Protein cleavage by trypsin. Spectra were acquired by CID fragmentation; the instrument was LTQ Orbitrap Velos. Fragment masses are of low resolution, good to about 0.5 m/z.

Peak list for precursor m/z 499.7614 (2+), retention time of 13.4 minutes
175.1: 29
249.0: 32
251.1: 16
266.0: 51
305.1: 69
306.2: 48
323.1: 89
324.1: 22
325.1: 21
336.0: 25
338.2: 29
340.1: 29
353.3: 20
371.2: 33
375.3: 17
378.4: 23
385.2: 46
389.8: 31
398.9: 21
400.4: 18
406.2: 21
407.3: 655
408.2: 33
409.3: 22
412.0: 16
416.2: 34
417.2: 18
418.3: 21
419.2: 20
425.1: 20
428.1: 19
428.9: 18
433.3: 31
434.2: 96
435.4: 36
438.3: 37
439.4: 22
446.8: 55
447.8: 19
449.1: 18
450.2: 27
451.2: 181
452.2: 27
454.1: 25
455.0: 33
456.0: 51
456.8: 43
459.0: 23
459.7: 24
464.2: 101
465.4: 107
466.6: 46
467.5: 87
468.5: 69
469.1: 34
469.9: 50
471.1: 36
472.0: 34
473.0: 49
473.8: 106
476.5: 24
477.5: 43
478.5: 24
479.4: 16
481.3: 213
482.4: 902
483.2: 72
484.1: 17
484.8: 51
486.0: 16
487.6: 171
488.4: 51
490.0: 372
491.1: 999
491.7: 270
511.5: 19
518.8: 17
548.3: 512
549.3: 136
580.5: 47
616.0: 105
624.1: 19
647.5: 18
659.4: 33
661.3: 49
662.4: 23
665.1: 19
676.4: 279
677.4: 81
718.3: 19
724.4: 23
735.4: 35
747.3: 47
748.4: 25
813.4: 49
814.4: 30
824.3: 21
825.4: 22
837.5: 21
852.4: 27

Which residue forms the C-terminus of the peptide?
Arginine (R)

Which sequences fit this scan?
ANHQPLYR
Probability: 99%

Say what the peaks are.
175.1 y1 +R | 338.2 y2 +Y | 548.3 y4 +PL | 676.4 y5 +Q | 813.4 y6 +H | 407.3 y6^2+ | 464.2 y7^2+ +N | 323.1 b3 +ANH | 661.3 b6 +QPL | 824.3 b7 +Y | 659.4 y5-NH3 | 305.1 b3-H2O | 434.2 b4-NH3 or y3-NH3 | 451.2 y3 or b4 | 491.1 prec-H2O^2+ | 491.7 prec-NH3^2+ | 549.3 y4 iso1 | 662.4 b6 iso1 | 677.4 y5 iso1 | 814.4 y6 iso1

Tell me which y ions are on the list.
y1, y2, y4, y5, y6 and y7.

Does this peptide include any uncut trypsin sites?
No missed cleavages.

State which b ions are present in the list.
b3, b6 and b7.

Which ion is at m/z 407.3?
m/z 407.3 is due to y6^2+, that is, the last 6 residues (HQPLYR), charge 2+.